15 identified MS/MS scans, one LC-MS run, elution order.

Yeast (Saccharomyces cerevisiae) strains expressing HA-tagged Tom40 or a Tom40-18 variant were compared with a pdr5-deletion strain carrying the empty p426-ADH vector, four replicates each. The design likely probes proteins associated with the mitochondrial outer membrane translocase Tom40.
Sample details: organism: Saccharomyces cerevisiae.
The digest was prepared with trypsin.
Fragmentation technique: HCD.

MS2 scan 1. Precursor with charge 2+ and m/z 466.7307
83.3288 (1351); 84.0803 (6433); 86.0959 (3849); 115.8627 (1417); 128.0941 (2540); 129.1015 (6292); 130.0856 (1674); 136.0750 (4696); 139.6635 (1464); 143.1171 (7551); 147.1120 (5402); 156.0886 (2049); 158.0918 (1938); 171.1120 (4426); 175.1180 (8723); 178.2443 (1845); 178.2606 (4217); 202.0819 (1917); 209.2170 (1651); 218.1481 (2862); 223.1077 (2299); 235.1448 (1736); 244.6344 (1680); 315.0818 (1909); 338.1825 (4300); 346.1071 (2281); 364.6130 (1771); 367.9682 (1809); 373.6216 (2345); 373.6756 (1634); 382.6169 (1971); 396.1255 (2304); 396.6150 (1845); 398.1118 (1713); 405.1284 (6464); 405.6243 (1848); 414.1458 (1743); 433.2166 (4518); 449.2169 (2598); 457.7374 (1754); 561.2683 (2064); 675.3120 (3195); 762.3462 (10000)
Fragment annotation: 175.1180: y_1 +R; 433.2166: y_4 +SGN; 561.2683: y_5 +Q; 675.3120: y_6 +N; 762.3462: y_7 +S; 171.1120: b_2 +GI; 158.0918: y_1-NH3; 143.1171: a_2; 86.0959: immonium L/I
Assignment: GISNQSGNR
Confidence in the match: 99%
Elemental formula: C35H61N15O15
Mass error: -0.3 ppm
Share of listed intensity explained: 34%

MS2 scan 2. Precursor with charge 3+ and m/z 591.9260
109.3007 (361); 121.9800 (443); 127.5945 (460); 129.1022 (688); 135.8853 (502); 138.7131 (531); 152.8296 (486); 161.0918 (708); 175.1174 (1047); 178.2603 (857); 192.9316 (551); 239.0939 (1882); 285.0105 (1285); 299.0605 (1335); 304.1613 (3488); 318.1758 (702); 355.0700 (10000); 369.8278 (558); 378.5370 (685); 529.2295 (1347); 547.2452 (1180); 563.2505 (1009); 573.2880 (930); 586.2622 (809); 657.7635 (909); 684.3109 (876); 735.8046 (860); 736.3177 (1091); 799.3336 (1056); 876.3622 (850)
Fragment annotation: 175.1174: y_1 +R; 304.1613: y_2 +E; 547.2452: y_5 +AGD; 684.3109: y_6 +H; 799.3336: y_7 +D; 876.3622: b_9; 735.8046: b_15(2+); 529.2295: y_5-H2O; 161.0918: a_2
Assignment: STSGKEDGNVDHAGDER
Confidence in the match: 90%
Elemental formula: C68H108N24O32
Mass error: +0.0 ppm
Share of listed intensity explained: 30%

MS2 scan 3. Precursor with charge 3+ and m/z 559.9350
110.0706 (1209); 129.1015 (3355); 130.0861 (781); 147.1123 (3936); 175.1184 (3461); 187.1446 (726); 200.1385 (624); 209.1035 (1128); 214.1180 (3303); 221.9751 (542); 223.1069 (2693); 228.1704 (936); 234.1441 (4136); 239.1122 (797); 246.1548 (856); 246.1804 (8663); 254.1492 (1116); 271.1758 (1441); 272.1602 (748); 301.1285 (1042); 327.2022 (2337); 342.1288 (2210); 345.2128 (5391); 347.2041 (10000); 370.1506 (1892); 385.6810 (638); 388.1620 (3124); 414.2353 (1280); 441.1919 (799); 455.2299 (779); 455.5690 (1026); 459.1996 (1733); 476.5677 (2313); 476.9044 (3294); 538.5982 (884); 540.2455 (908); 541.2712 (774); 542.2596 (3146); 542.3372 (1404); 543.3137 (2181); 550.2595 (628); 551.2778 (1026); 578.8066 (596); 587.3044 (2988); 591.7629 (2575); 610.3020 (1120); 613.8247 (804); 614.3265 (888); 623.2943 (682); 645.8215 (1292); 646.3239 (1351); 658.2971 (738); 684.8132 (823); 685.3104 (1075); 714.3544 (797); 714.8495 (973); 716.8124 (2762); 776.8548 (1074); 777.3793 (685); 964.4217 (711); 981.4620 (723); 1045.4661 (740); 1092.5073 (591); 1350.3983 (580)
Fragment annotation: 147.1123: y_1 +K; 246.1804: y_2 +V; 587.3044: y_5 +PED; 610.3020: y_11(2+); 645.8215: y_12(2+) +A; 714.3544: y_13(2+) +H; 476.5677: y_13(3+); 388.1620: b_3 +SYH; 459.1996: b_4 +A; 716.8124: b_13(2+); 129.1015: y_1-H2O; 130.0861: y_1-NH3; 228.1704: y_2-H2O; 613.8247: y_12-CH4SO(2+); 370.1506: b_3-H2O; 441.1919: b_4-H2O; 223.1069: a_2; 342.1288: internal PED; 110.0706: immonium H; 476.9044: y_13(3+)+i; 614.3265: y_12-CH4SO(2+)+i; 646.3239: y_12(2+)+i; 714.8495: y_13(2+)+i
Assignment: SYHAASQM(ox)AKPEDVK
Confidence in the match: 90%
Elemental formula: C71H112N20O25S
Mass error: +0.2 ppm
Share of listed intensity explained: 44%

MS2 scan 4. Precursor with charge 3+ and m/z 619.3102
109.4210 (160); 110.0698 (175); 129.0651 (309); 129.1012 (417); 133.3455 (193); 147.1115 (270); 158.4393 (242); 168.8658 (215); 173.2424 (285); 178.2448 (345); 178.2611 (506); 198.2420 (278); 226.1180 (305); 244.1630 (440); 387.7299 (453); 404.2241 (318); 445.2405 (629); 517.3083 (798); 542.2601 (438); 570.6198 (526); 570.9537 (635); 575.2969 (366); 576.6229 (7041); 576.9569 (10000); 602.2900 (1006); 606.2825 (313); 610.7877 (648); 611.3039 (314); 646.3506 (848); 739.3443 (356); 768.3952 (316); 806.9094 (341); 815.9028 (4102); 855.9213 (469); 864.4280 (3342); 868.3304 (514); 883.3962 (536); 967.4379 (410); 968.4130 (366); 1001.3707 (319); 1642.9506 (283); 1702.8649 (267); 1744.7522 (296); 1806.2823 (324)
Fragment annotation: 404.2241: y_3 +QTR; 517.3083: y_4 +L; 646.3506: y_5 +E; 387.7299: y_6(2+) +K; 445.2405: y_7(2+) +D; 815.9028: y_13(2+); 864.4280: y_14(2+) +P; 576.6229: y_14(3+); 129.0651: b_2 +GA; 226.1180: b_3 +P; 967.4379: b_9; 855.9213: y_14-NH3(2+); 576.9569: y_14(3+)+i
Assignment: GAPPTREEEDKELQTR
Confidence in the match: 90%
Elemental formula: C76H126N24O30
Mass error: +0.9 ppm
Share of listed intensity explained: 71%

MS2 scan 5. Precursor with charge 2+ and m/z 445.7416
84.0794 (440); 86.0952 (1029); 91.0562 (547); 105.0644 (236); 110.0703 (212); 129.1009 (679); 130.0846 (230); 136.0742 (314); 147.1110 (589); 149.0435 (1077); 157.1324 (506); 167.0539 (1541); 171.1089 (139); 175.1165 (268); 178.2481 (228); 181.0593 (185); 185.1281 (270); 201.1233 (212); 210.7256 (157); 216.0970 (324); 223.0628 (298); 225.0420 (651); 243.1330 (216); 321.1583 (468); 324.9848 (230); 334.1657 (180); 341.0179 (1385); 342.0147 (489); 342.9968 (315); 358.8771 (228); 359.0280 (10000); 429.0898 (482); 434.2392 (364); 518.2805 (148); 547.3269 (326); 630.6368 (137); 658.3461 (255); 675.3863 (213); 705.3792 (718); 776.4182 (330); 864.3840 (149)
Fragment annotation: 147.1110: y_1 +K; 321.1583: y_2 +C[+71.0371]; 434.2392: y_3 +L; 547.3269: y_4 +L; 675.3863: y_5 +Q; 216.0970: b_2 +SQ; 129.1009: y_1-H2O; 130.0846: y_1-NH3; 658.3461: y_5-NH3; 84.0794: immonium K-NH3; 86.0952: immonium L/I
Assignment: SQQLLC[+71.0371]K
Confidence in the match: 90%

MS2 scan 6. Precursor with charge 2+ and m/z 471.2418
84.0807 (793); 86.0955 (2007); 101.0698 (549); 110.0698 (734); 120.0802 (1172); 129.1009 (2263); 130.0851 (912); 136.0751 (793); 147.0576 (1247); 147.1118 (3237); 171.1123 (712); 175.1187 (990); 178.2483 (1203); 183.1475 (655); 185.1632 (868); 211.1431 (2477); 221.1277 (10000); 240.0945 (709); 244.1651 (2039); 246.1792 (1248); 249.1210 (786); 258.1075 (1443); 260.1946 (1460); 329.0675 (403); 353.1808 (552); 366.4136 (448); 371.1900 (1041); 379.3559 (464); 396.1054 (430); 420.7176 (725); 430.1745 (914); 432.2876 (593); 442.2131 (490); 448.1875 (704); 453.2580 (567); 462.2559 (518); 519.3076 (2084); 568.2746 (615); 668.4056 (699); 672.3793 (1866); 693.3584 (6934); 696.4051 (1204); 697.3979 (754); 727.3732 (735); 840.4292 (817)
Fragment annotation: 147.1118: y_1 +K; 246.1792: y_2 +V; 432.2876: y_4 +SV; 519.3076: y_5 +S; 693.3584: y_6 +C[+71.0371]; 840.4292: y_7 +F; 420.7176: y_7(2+); 249.1210: b_2 +TF; 129.1009: y_1-H2O; 130.0851: y_1-NH3; 221.1277: a_2; 448.1875: internal C[+71.0371]SSV; 84.0807: immonium K-NH3; 120.0802: immonium F
Assignment: TFC[+71.0371]SSVVK
Confidence in the match: 90%

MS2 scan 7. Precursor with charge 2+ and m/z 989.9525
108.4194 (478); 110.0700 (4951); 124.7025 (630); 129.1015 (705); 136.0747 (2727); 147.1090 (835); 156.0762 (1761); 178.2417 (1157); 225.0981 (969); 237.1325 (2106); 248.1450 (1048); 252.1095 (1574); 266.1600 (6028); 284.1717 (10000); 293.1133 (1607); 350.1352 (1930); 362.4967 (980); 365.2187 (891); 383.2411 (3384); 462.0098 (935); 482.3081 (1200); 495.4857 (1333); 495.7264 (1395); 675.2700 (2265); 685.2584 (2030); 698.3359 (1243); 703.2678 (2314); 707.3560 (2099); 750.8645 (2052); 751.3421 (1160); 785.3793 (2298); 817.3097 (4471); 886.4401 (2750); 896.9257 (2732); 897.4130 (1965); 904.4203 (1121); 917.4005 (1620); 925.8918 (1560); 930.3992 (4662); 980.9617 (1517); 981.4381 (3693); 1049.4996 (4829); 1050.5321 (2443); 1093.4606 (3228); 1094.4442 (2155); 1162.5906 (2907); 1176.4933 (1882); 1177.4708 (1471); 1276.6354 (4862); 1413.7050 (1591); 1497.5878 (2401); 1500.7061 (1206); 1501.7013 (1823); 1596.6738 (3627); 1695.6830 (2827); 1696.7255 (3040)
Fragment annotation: 284.1717: y_2 +HK; 383.2411: y_3 +V; 482.3081: y_4 +V; 886.4401: y_7 +TC[+71.0371]E; 1049.4996: y_8 +Y; 1162.5906: y_9 +L; 1276.6354: y_10 +N; 1413.7050: y_11 +H; 707.3560: y_11(2+); 1500.7061: y_12 +S; 750.8645: y_12(2+); 896.9257: y_14(2+) +YE; 350.1352: b_3 +ADY; 703.2678: b_6 +ESH; 817.3097: b_7 +N; 930.3992: b_8 +L; 1093.4606: b_9 +Y; 1497.5878: b_12 +TC[+71.0371]E; 1596.6738: b_13 +V; 129.1015: y_1-H2O; 266.1600: y_2-H2O; 698.3359: y_11-H2O(2+); 685.2584: b_6-H2O; 1176.4933: b_10-H2O; 1177.4708: b_10-NH3; 675.2700: a_6; 980.9617: precursor-H2O(2+); 981.4381: precursor-NH3(2+); 225.0981: internal SH; 237.1325: internal VH; 252.1095: internal HN; 293.1133: internal YE; 110.0700: immonium H; 136.0747: immonium Y; 1501.7013: y_12+i
Assignment: ADYESHNLYTC[+71.0371]EVVHK
Confidence in the match: 90%

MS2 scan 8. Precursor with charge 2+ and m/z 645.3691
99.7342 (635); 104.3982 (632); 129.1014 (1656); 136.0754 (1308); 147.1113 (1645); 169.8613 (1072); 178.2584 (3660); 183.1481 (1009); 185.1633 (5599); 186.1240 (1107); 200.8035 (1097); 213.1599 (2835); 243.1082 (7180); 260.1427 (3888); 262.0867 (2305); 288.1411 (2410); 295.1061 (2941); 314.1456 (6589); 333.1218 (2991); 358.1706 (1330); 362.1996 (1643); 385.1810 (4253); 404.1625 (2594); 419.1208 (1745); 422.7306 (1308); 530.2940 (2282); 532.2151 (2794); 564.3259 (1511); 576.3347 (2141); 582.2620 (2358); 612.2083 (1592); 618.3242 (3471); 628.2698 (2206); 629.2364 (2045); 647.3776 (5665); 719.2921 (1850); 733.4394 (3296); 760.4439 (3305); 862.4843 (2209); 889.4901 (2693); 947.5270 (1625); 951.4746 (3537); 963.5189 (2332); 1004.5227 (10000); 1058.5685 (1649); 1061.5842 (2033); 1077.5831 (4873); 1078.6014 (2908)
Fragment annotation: 147.1113: y_1 +K; 733.4394: y_7; 862.4843: y_8 +E; 963.5189: y_9 +T; 1077.5831: y_10 +N; 213.1599: b_2 +VL; 129.1014: y_1-H2O; 530.2940: y_10-H2O(2+); 185.1633: a_2
Assignment: VLNTETSTLIAK
Confidence in the match: 90%
Elemental formula: C56H100N14O20
Mass error: -0.1 ppm
Share of listed intensity explained: 20%

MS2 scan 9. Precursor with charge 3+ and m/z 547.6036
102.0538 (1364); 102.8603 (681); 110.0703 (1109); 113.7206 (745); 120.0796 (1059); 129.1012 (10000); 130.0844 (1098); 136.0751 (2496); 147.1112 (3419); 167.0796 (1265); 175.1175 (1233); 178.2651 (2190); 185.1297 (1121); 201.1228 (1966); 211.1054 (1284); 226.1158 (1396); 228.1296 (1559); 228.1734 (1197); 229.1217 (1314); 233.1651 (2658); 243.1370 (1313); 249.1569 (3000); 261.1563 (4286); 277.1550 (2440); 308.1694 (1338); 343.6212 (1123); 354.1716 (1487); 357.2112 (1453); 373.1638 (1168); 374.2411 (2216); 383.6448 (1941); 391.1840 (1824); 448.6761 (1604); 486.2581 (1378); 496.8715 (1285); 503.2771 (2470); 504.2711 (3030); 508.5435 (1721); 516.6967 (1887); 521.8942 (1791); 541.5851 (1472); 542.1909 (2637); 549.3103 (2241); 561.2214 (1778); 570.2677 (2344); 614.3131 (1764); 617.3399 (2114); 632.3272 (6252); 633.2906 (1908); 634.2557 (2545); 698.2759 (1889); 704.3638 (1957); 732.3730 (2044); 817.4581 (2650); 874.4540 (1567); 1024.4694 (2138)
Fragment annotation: 147.1112: y_1 +K; 391.1840: y_3 +DE; 504.2711: y_4 +L; 617.3399: y_5 +I; 732.3730: y_6 +D; 308.1694: b_3 +LGH; 549.3103: b_5 +IQ; 1024.4694: b_9; 129.1012: y_1-H2O; 130.0844: y_1-NH3; 373.1638: y_3-H2O; 486.2581: y_4-H2O; 102.0538: immonium E; 110.0703: immonium H
Assignment: LGHIQEGC[+71.0371]DILDEK
Confidence in the match: 90%

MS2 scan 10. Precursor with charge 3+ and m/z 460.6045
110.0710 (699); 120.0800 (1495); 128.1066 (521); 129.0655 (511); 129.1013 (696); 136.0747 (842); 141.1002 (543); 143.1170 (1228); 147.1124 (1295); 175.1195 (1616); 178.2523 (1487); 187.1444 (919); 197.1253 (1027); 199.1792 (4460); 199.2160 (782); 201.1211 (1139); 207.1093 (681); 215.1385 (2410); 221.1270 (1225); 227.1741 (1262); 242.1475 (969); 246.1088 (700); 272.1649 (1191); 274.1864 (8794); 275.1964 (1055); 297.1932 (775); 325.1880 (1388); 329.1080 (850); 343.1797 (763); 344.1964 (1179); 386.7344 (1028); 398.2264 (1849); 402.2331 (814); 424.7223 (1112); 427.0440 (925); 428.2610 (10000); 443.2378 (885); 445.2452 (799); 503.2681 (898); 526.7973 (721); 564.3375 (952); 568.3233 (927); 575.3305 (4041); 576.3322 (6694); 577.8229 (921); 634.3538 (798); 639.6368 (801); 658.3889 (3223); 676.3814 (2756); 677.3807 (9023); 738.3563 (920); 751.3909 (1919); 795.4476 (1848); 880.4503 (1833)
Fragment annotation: 175.1195: y_1 +R; 274.1864: y_2 +V; 658.3889: y_6; 795.4476: y_7 +H; 398.2264: y_7(2+); 526.7973: y_10(2+) +GSI; 227.1741: b_2 +LL; 568.3233: y_11-H2O(2+); 199.1792: a_2; 246.1088: internal TGS; 110.0710: immonium H
Assignment: LLTGSIHGIVDVR
Confidence in the match: 99%
Elemental formula: C61H106N18O18
Mass error: -1.1 ppm
Share of listed intensity explained: 27%

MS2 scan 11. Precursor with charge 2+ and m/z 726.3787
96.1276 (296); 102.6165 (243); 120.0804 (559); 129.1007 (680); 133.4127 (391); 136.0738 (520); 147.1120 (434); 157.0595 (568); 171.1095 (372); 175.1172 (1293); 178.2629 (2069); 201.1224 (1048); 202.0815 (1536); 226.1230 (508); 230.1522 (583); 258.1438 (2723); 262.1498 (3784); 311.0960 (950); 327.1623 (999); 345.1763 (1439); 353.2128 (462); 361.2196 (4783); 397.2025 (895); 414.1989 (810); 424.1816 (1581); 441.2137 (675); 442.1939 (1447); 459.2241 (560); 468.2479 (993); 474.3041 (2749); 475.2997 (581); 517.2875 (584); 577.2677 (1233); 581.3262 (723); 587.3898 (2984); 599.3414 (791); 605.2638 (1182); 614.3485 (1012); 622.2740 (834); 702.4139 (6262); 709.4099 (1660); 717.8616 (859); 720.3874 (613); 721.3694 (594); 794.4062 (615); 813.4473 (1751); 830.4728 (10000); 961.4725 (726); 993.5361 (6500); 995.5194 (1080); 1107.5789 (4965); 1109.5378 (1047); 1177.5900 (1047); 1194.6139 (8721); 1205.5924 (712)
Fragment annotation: 175.1172: y_1 +R; 262.1498: y_2 +S; 361.2196: y_3 +V; 474.3041: y_4 +I; 587.3898: y_5 +L; 702.4139: y_6 +D; 830.4728: y_7 +Q; 993.5361: y_8 +Y; 1107.5789: y_9 +N; 1194.6139: y_10 +S; 258.1438: b_3 +SGI; 345.1763: b_4 +S; 459.2241: b_5 +N; 622.2740: b_6 +Y; 813.4473: y_7-NH3; 1177.5900: y_10-NH3; 327.1623: b_4-H2O; 441.2137: b_5-H2O; 442.1939: b_5-NH3; 605.2638: b_6-NH3; 230.1522: a_3; 717.8616: precursor-NH3(2+); 201.1224: internal IS; 202.0815: internal SN; 136.0738: immonium Y
Assignment: SGISNYQDLIVSR
Confidence in the match: 99%
Elemental formula: C62H102N18O22
Mass error: +0.9 ppm
Share of listed intensity explained: 74%

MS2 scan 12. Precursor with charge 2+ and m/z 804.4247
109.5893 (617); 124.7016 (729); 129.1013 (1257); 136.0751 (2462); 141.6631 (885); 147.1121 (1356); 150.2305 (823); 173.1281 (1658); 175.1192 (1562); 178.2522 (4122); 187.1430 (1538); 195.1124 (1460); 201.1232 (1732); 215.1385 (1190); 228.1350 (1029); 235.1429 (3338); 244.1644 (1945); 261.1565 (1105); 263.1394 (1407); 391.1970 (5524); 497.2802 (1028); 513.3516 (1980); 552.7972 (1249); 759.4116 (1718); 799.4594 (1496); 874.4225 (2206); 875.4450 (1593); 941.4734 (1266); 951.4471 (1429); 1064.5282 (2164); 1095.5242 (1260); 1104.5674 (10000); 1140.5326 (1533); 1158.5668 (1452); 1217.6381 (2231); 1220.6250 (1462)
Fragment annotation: 147.1121: y_1 +K; 261.1565: y_2 +N; 1104.5674: y_10; 552.7972: y_10(2+); 1217.6381: y_11 +L; 263.1394: b_2 +YV; 391.1970: b_3 +Q; 129.1013: y_1-H2O; 875.4450: y_8-NH3; 235.1429: a_2; 228.1350: internal VQ; 136.0751: immonium Y
Assignment: YVQLPDINTGFVNK
Confidence in the match: 90%
Elemental formula: C74H114N18O22
Mass error: -0.4 ppm
Share of listed intensity explained: 47%

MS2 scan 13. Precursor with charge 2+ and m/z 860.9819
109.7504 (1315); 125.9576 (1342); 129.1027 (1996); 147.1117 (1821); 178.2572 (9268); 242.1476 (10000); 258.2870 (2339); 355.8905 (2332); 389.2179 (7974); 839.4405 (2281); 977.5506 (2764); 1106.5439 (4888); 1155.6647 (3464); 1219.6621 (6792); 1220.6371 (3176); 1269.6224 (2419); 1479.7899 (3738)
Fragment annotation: 147.1117: y_1 +K; 977.5506: y_8; 1219.6621: y_10 +LE; 1479.7899: y_12 +FI; 242.1476: b_2 +IQ; 389.2179: b_3 +F; 129.1027: y_1-H2O; 1155.6647: y_10-CH4SO
Assignment: IQFILEQM(ox)ELSILK
Confidence in the match: 90%
Elemental formula: C79H133N17O23S
Mass error: +0.7 ppm
Share of listed intensity explained: 57%

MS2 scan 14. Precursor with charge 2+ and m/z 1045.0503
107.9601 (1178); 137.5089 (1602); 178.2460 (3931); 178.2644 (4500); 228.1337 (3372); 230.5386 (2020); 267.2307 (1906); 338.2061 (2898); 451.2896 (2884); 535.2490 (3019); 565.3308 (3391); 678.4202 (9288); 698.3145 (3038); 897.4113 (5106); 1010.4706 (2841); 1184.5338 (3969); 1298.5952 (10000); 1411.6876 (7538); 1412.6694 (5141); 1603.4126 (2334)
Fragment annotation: 535.2490: y_5; 698.3145: y_6 +Y; 897.4113: y_8 +AQ; 1010.4706: y_9 +I; 1184.5338: y_11 +SS; 1298.5952: y_12 +N; 1411.6876: y_13 +L; 338.2061: b_3 +(pyro)-QLL; 451.2896: b_4 +L; 565.3308: b_5 +N; 678.4202: b_6 +I; 228.1337: internal LN
Assignment: (pyro)-QLLLNILNSSIAQYSGSER
Confidence in the match: 99%
Elemental formula: C91H149N25O31
Mass error: +0.4 ppm
Share of listed intensity explained: 72%

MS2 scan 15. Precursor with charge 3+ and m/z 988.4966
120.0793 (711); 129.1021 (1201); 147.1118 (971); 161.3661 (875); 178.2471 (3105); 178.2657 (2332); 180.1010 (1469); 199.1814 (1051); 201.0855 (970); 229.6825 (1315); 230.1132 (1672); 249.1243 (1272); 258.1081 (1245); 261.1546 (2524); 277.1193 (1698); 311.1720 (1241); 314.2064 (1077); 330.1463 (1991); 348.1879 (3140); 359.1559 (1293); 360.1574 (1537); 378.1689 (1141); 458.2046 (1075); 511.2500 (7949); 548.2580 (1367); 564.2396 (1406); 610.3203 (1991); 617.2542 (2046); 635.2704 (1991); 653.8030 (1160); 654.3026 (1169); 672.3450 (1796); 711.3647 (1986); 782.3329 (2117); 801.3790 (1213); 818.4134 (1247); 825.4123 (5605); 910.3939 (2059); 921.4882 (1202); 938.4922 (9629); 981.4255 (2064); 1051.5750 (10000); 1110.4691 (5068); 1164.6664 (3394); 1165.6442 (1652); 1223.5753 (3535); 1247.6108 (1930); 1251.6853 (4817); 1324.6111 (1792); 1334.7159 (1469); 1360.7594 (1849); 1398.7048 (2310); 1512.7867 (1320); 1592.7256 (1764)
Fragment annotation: 147.1118: y_1 +K; 261.1546: y_2 +N; 348.1879: y_3 +S; 511.2500: y_4 +Y; 610.3203: y_5 +V; 711.3647: y_6 +T; 825.4123: y_7 +N; 938.4922: y_8 +I; 1051.5750: y_9 +I; 1164.6664: y_10 +L; 1251.6853: y_11 +S; 1398.7048: y_12 +M(ox); 258.1081: b_3 +AGE; 359.1559: b_4 +T; 635.2704: b_6 +FE; 782.3329: b_7 +F; 910.3939: b_8 +Q; 981.4255: b_9 +A; 1110.4691: b_10 +E; 1223.5753: b_11 +I; 1324.6111: b_12 +T; 129.1021: y_1-H2O; 617.2542: b_6-H2O; 230.1132: a_3; 201.0855: internal AE; 249.1243: internal TF; 277.1193: internal FE; 314.2064: internal SLI; 120.0793: immonium F
Assignment: AGETFEFQAEITQLM(ox)SLIINTVYSNK
Confidence in the match: 99%
Elemental formula: C132H207N31O44S
Mass error: +1.5 ppm
Share of listed intensity explained: 70%